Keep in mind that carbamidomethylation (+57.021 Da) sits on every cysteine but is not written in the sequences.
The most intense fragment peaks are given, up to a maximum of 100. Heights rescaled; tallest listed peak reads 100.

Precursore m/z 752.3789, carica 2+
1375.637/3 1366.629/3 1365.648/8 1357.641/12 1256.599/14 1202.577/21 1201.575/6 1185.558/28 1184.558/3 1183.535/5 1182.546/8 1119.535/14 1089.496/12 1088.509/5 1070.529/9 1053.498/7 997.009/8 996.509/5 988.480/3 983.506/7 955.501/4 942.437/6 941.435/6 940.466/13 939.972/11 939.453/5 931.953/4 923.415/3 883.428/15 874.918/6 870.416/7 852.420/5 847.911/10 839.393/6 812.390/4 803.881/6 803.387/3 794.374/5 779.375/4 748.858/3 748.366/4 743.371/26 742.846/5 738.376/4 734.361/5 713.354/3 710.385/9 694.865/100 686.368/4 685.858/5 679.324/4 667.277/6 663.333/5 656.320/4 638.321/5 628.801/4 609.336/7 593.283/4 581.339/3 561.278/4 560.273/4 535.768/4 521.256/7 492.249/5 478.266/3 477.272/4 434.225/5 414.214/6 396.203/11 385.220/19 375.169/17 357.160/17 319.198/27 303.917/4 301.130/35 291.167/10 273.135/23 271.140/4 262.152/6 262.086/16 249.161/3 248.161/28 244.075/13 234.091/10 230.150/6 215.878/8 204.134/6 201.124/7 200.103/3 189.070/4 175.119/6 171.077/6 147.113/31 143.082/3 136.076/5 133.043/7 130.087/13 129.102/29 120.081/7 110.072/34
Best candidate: DLRPVECLSDATK, firm
Mods: only the fixed ones | Formula: C62H106N18O23S | Theoretical neutral mass: 1502.7399 Da | Precursor error: +2.2 ppm | Explained intensity: 47% | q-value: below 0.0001 | Precursor neutral mass: 1502.743 Da
Marked peaks:
* 129.102 = y1-H2O
* 130.087 = y1-NH3
* 133.043 = imm. C(cam)
* 147.113 = y1
* 201.124 = a2
* 230.150 = y2-H2O
* 248.161 = y2
* 319.198 = y3
* 385.220 = b3
* 434.225 = y4
* 492.249 = b8++
* 521.256 = y5
* 535.768 = b9++
* 560.273 = y10++
* 581.339 = b5
* 593.283 = b10++
* 628.801 = b11++
* 638.321 = y11++
* 679.324 = b12++
* 685.858 = y12-H2O++
* 694.865 = y12++
* 710.385 = b6
* 743.371 = prec-H2O++
* 794.374 = y7
* 870.416 = b7
* 923.415 = y8
* 955.501 = a8
* 983.506 = b8
* 1053.498 = b9-NH3
* 1070.529 = b9
* 1119.535 = y10
* 1185.558 = b10
* 1256.599 = b11
* 1357.641 = b12
Probable second peptide in the scan: HYLFYDGESVSGK (2+, m/z 751.35): y2 204.134, y3 291.167, b2 301.130, b3 414.214, y7 663.333, y11 1201.575

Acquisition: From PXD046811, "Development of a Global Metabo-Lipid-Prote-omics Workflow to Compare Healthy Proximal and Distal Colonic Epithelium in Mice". The sample was prepared from Mus musculus. Sample details: genotype: wild type; health: healthy. Proteolysis was carried out with trypsin. The measurements used Q Exactive HF-X as the mass spectrometer and HCD for fragmentation.